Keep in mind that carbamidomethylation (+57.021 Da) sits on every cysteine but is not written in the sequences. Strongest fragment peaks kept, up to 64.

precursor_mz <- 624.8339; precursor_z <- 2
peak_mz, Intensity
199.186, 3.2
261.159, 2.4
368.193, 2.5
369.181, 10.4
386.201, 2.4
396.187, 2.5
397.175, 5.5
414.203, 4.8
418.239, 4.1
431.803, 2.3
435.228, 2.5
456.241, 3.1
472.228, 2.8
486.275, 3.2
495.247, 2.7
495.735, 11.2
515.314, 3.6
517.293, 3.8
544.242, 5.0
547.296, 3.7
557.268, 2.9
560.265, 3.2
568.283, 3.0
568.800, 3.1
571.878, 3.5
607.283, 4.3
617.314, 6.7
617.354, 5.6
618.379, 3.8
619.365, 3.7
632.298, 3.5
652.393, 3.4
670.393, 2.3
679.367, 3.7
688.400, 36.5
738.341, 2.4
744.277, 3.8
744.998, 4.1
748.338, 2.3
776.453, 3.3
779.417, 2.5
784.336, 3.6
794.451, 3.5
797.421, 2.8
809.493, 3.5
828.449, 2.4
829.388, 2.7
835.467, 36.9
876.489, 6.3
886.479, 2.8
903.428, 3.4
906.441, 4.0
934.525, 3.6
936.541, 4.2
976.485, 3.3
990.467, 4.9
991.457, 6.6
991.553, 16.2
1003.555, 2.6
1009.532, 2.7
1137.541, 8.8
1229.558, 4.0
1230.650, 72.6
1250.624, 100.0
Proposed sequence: QEGVFAK[+86.0368]EVR, 90%
PTMs: hydroxyisobutyrylation on K7; Error: +1.8 ppm; Explained intensity: 26%; Protein: Fatty acid synthase (Fasn, P19096); Location: 667-676; Species: Mus musculus
Matched peaks:
- y3-NH3, 386.201
- b4-H2O, 396.187
- b4-NH3, 397.175
- b4, 414.203
- y6^2, 418.239
- b5-NH3, 544.242
- y4, 617.354
- b6, 632.298
- y5-H2O, 670.393
- y5, 688.400
- y6, 835.467
- y7, 934.525
- y8, 991.553

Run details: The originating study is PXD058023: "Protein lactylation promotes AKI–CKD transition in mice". The material is from Mus musculus. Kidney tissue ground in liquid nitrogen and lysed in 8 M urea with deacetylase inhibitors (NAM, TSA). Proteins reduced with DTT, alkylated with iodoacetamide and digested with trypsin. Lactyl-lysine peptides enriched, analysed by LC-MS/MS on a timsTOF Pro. Experimental condition: material: kidney. Digest: trypsin. Data acquired on timsTOF Pro. Fragments with a clear isotope pattern were recalculated as singly charged ions.